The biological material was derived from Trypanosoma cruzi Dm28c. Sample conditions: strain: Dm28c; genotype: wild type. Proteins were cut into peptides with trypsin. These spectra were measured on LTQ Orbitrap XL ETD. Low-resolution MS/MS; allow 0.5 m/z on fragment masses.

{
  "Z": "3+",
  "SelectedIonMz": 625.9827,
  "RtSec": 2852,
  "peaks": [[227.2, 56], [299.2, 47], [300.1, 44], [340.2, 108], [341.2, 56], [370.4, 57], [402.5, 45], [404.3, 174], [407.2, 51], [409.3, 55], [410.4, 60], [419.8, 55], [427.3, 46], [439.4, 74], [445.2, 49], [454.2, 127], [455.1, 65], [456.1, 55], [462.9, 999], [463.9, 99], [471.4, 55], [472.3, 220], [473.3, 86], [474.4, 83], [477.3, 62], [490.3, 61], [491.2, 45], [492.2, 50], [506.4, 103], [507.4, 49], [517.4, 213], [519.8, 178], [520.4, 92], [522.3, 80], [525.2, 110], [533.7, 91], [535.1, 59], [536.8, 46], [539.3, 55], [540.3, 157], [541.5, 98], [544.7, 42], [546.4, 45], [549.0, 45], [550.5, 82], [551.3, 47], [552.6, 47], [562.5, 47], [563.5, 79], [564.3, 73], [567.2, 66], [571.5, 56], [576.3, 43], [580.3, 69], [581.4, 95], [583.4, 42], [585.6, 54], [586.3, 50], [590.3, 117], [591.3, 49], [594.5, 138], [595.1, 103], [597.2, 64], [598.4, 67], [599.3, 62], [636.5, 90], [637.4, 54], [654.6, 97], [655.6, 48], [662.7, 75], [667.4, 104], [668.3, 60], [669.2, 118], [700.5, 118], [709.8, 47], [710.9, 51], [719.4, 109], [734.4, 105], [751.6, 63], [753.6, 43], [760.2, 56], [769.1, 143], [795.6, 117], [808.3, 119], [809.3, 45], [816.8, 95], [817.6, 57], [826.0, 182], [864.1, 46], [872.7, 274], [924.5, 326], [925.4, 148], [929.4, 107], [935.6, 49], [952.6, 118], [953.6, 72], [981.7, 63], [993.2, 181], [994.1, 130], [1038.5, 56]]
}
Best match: LLIVTNPSNPC(+57.02)GSNFSR, secure
Theoretical neutral mass: 1874.9309 Da
Error: -2.5 ppm
Explained intensity: 36%
Bonds covered: 12 of 16
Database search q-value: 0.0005
Stretches of unproven order: G12-N14, S16-R17
Explained peaks: 227.2 = b2, 340.2 = b3, 409.3 = y3, 439.4 = b4, 462.9 = y8 2+, 519.8 = y9 2+, 525.2 = b10 2+, 540.3 = b5, 636.5 = b6-H2O, 654.6 = b6, 655.6 = b6 iso1, 667.4 = y6, 669.2 = y12 2+, 719.4 = y13 2+, 734.4 = b14 2+ or b7-NH3, 751.6 = b7, 769.1 = y14 2+, 808.3 = b15 2+, 924.5 = y8, 925.4 = y8 iso1, 952.6 = b9, 953.6 = b9 iso1, 1038.5 = y9